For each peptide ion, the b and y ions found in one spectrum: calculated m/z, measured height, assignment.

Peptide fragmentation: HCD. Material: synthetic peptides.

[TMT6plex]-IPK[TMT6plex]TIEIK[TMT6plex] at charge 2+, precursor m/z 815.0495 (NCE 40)
343.25 74 b1, 376.28 43 y1, 440.31 2 b2, 449.81 2 b4 2+, 489.36 30 y2,
506.35 2 b5 2+, 570.87 7 b6 2+, 595.40 4 y6 2+, 618.40 19 y3, 627.42 2 b7 2+,
643.93 100 y7 2+, 731.49 12 y4, 797.56 10 b3, 832.53 19 y5, 898.61 9 b4,
1011.70 6 b5, 1140.74 15 b6, 1189.79 5 y6, 1253.82 5 b7, 1286.84 72 y7

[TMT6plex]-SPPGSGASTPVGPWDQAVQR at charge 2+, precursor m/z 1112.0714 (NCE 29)
175.12 5 y1, 303.18 2 y2, 317.20 27 b1, 402.25 1 y3, 473.28 2 y4,
601.34 27 y5, 655.36 2 b5, 712.38 1 b6, 716.37 2 y6, 783.42 3 b7,
870.45 4 b8, 905.45 5 y18 2+, 953.97 100 y19 2+, 971.50 12 b9, 999.50 4 y8,
1056.52 12 y9, 1155.59 1 y10, 1167.62 7 b11, 1224.64 4 b12, 1252.64 24 y11,
1353.69 4 y12, 1440.72 4 y13, 1507.77 1 b14, 1511.76 2 y14, 1568.78 4 y15,
1622.80 8 b15, 1655.81 1 y16, 1712.84 3 y17, 1809.89 6 y18, 1906.94 12 y19

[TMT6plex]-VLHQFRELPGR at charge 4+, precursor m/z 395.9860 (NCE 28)
165.10 15 y3 2+, 175.12 11 y1, 232.14 7 y2, 290.19 30 b3 2+, 329.19 49 y3,
329.24 41 b1, 334.85 1 y8 3+, 337.54 7 b6 3+, 354.22 16 b4 2+, 364.21 5 y6 2+,
380.56 46 b7 3+, 418.25 14 b8 3+, 427.76 2 b5 2+, 437.75 51 y7 2+, 442.32 69 b2,
469.61 2 b10 3+, 501.78 100 y8 2+, 570.31 17 y9 2+, 571.32 5 y5, 579.38 7 b3,
626.87 6 b8 2+

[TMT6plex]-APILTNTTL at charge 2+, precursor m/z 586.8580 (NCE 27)
132.10 6 y1, 233.15 50 y2, 301.21 8 b1, 334.20 8 y3, 511.34 35 b3,
624.43 100 b4, 725.48 67 b5, 839.52 49 b6, 940.57 39 b7, 1041.61 5 b8

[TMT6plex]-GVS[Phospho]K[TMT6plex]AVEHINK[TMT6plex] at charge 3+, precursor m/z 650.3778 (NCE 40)
287.19 26 b1, 370.73 16 y4 2+, 376.28 77 y1, 386.26 22 b2, 490.32 100 y2,
603.40 60 y3, 605.34 6 b7 2+, 698.94 8 y8 2+, 740.46 39 y4, 869.50 17 y5,
968.57 10 y6

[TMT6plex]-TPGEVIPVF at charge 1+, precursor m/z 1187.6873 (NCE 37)
265.15 1 y2, 331.22 43 b1, 362.21 4 y3, 475.29 1 y4, 485.29 5 b3,
614.33 100 b4, 713.40 59 b5, 826.49 17 b6, 923.54 1 b7, 1022.61 1 b8

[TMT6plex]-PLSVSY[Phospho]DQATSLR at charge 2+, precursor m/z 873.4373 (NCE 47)
175.12 100 y1, 288.20 20 y2, 327.22 8 b1, 338.19 2 y6 2+, 375.24 22 y3,
440.31 46 b2, 476.28 14 y4, 527.34 61 b3, 547.32 12 y5, 626.41 28 b4,
675.38 54 y6, 713.44 19 b5, 790.41 3 y7, 956.47 3 b6, 1071.50 11 b7